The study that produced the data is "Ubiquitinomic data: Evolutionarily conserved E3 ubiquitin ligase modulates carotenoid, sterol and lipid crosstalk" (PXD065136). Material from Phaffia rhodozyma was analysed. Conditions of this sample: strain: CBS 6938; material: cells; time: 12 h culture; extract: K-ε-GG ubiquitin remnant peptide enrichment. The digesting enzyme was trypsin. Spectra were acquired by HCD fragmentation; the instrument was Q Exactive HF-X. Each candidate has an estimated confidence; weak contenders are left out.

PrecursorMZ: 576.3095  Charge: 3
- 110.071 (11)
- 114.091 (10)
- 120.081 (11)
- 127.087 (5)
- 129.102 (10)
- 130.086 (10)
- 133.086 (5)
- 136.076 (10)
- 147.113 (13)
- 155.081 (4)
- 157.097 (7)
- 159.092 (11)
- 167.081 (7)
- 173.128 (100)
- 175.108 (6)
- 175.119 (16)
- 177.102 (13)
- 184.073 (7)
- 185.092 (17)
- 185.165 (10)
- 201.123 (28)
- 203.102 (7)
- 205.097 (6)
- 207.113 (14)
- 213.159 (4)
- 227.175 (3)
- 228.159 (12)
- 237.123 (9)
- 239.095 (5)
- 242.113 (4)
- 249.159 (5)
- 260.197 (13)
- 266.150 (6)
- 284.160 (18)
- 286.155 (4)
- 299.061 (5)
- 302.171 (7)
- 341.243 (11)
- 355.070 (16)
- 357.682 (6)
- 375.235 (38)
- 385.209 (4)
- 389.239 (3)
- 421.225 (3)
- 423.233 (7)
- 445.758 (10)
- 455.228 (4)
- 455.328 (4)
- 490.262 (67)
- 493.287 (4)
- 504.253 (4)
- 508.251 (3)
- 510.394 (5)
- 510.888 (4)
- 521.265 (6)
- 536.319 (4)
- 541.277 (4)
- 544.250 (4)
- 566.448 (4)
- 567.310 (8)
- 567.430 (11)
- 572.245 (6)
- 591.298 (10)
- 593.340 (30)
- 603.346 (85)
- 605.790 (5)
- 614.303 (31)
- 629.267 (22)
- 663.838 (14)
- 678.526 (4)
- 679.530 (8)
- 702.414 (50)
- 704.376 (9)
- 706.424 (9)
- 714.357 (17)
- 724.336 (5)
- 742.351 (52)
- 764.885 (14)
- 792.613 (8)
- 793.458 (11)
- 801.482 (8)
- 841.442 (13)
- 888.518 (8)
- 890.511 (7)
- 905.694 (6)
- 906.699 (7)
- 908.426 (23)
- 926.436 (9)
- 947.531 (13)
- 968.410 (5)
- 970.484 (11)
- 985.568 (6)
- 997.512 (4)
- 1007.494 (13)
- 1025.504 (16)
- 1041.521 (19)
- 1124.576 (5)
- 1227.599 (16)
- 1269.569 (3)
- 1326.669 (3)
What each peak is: 175.119 -> y1 +R; 375.235 -> y3 +SL; 490.262 -> y4 +D; 603.346 -> y5 +L; 702.414 -> y6 +V; 801.482 -> y7 +V; 888.518 -> y8 +S; 985.568 -> y9 +P; 493.287 -> y9++; 572.245 -> b5; 629.267 -> b6 +G; 742.351 -> b7 +I; 926.436 -> b9 +PS; 1025.504 -> b10 +V; 1124.576 -> b11 +V; 237.123 -> y4-NH3++; 724.336 -> b7-H2O; 908.426 -> b9-H2O; 1007.494 -> b10-H2O; 504.253 -> b10-H2O++; 207.113 -> a2; 544.250 -> a5; 714.357 -> a7; 997.512 -> a10; 266.150 -> internal-PSV-H2O; 284.160 -> internal-PSV; 110.071 -> imm. H; 120.081 -> imm. F
Call: SFEAHGIPSVVLDSLR (99%)
Modifications: none
Monoisotopic mass: 1725.9050 Da
Bond coverage: 10 of 15
Taxon: Phaffia rhodozyma
Measured neutral mass: 1725.907 Da
Probably mixed in: SLTTVWAEHLSDELK, charge 3, m/z 576.97; its peaks: 147.113 -> y1; 201.123 -> b2; 260.197 -> y2; 302.171 -> b3; 389.239 -> y3; 591.298 -> y5; 841.442 -> y7; 970.484 -> y8; 1041.521 -> y9; 1227.599 -> y10; 1326.669 -> y11